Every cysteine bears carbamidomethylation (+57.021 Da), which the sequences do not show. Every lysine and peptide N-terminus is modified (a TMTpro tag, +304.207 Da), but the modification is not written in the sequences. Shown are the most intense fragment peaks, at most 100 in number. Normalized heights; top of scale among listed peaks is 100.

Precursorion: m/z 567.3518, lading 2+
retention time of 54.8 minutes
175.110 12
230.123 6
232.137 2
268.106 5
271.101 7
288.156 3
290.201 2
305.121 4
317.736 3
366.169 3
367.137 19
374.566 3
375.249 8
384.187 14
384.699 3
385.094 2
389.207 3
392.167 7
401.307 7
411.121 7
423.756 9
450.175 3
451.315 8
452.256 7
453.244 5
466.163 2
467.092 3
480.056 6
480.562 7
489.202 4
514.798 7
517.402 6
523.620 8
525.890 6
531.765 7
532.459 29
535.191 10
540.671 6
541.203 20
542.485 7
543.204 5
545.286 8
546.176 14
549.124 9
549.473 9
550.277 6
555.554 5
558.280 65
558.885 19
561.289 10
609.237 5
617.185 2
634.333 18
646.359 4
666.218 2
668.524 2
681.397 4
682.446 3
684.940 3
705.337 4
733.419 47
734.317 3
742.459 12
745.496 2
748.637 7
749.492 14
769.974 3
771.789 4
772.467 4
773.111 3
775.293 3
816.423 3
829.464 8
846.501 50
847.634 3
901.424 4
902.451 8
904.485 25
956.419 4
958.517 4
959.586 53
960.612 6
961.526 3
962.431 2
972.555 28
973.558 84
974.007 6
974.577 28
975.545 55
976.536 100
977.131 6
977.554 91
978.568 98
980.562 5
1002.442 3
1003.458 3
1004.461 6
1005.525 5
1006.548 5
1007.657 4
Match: SGNAVLLR (prob. 99%)
Modifications: only the fixed ones
Formula: C43[13C]7H89N13[15N]2O14
Calculated monoisotopic mass: 1132.6889 Da
Mass error: +0.1 ppm
Bonds covered: 4 of 7
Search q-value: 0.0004
Protein match: Gamma-glutamyl phosphate reductase (proA, A0A291Q8B3)
Location: 150-157
Protein's organism: Streptomyces formicae
Neutral mass: 1132.689 Da
Residues the ladder does not order: G2-V5
Annotation:
- b5, 733.419
- y7, 742.459
- b6, 846.501
- b7, 959.586

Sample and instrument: Sampled organism(s): Streptomyces formicae. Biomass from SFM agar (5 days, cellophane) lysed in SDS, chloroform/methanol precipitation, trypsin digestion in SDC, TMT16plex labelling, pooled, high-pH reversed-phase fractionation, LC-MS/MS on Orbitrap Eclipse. The peptides come from proteins digested with trypsin. Acquisition details: instrument Orbitrap Eclipse, fragmentation CID.